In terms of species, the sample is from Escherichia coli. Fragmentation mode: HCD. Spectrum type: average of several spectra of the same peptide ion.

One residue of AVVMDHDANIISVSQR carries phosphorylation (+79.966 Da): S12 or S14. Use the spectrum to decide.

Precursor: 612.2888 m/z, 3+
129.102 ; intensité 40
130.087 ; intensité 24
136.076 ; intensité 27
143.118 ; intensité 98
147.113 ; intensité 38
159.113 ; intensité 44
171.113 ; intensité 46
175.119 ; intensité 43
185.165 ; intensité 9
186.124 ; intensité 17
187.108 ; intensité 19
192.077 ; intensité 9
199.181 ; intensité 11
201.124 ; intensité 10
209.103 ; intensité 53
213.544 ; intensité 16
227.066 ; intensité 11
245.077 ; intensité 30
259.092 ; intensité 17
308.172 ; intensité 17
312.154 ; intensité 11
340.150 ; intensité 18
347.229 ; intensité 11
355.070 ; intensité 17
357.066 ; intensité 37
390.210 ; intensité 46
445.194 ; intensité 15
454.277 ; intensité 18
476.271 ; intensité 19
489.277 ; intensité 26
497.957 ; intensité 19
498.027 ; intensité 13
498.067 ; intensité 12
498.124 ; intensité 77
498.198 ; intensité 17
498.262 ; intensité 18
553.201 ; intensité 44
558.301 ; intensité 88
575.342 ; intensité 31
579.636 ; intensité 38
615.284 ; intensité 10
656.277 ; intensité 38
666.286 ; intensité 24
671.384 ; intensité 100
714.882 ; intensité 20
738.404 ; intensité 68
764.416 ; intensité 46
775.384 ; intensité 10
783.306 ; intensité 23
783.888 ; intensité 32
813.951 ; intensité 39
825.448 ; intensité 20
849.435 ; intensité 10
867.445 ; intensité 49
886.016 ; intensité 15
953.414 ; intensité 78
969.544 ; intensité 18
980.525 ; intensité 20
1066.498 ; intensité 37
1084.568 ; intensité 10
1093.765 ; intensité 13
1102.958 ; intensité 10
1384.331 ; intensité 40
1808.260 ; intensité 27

Modification at S12 explains y3 at 390.210 and y4 at 489.277; modification at S14 does not. The modification is placed on S12, which gives AVVMDHDANIIS[Phospho]VSQR.

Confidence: secure, 99%
Marked peaks:
- a2, 143.118
- b2, 171.113
- y1, 175.119
- y3, 390.210
- y4, 489.277
- y5-H3PO4, 558.301
- y5, 656.277
- y6-H3PO4, 671.384
- y14-H3PO4^2+, 783.888
- b9, 953.414
- y9-H3PO4, 969.544
- b10, 1066.498
- y10-H3PO4, 1084.568